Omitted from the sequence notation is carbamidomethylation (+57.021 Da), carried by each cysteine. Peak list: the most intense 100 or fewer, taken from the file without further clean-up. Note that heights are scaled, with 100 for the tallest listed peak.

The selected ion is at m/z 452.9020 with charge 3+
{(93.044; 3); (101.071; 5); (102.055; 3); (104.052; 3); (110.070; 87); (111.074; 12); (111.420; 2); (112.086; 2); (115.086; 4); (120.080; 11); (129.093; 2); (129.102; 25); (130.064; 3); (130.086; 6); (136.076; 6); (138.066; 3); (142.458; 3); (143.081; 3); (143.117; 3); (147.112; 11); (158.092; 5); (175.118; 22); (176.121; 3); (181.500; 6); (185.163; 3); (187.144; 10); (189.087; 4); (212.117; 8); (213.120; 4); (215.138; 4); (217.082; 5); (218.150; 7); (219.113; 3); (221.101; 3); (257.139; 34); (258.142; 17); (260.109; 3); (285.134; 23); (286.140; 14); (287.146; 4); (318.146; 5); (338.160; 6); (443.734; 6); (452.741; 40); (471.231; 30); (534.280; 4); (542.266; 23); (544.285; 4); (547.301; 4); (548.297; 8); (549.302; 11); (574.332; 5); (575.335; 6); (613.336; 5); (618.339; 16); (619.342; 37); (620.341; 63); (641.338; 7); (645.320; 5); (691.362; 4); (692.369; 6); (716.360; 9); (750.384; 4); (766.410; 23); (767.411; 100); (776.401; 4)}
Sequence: RAGADAVATYYAK
P(correct): 99%
Formula: C60H93N17O19
Calculated mass: 1355.6834 Da
Bond coverage: 6 of 12
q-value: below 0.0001
Protein match: Delta-aminolevulinic acid dehydratase (PBGS, S8F7E9)
Location: 625-637
Residues the ladder does not order: R1-D5, T9-Y11
Assigned peaks: y1 = 147.112, y2 = 218.150, y5 = 645.320, y6 = 716.360, y8^2 = 443.734, b5 = 471.231, b6 = 542.266, b7 = 641.338, y1-18 = 129.102, y1-17 = 130.086, a7 = 613.336, immonium R-17 = 112.086, immonium Y = 136.076

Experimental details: This one is from Toxoplasma gondii ME49. Bead-bound proteins boiled in reducing buffer, partly separated on 12% Bis-Tris gel, Coomassie-stained, excised, reduced, alkylated, trypsin-digested in gel; 2 h C18 nanoLC on Orbitrap Eclipse, data-dependent HCD MS2. The sample: strain: ME49; extract: in-gel tryptic digest. Protein digestion was performed with trypsin. Instrument | Orbitrap Eclipse.